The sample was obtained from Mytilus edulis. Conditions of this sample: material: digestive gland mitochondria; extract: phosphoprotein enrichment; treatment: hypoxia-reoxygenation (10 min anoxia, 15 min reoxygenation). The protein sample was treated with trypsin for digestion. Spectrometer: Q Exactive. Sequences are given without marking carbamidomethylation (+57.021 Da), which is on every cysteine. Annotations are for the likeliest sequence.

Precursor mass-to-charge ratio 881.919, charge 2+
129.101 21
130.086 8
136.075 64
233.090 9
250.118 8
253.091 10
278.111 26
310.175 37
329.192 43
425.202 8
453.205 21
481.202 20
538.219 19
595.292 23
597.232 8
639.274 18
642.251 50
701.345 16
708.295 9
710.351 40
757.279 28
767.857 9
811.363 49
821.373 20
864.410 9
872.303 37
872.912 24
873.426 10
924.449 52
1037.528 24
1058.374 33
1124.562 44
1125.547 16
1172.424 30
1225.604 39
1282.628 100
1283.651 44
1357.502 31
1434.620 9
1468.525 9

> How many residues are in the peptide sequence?
Peptide length = 16 residues.

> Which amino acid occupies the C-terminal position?
R, that is, arginine.

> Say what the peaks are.
mz,ion
329.192,y3+
595.292,y5+
811.363,y7+
924.449,y8+
1037.528,y9+
1124.562,y10+
1225.604,y11+
1282.628,y12+
710.351,y13++
767.857,y14++
481.202,b4+
538.219,b5+
639.274,b6+
1434.620,b13+
701.345,y13-H2O++
708.295,b7-H2O+
821.373,b8-H2O+
453.205,a4+
872.912,precursor-H2O++
253.091,int DH

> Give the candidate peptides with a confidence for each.
DIDHGTSILSEHEGPR
Assignment confidence: 99%
Alternatives: none found

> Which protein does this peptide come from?
FARP2 (MEDL_32706, A0A8S3SE99), residues 33 to 48; number of other genes with the same peptide: 1.

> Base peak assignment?
At m/z 1282.628: y12+, corresponding to the last 12 residues (GTSILSEHEGPR), charge 1+.

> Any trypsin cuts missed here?
No missed cleavages.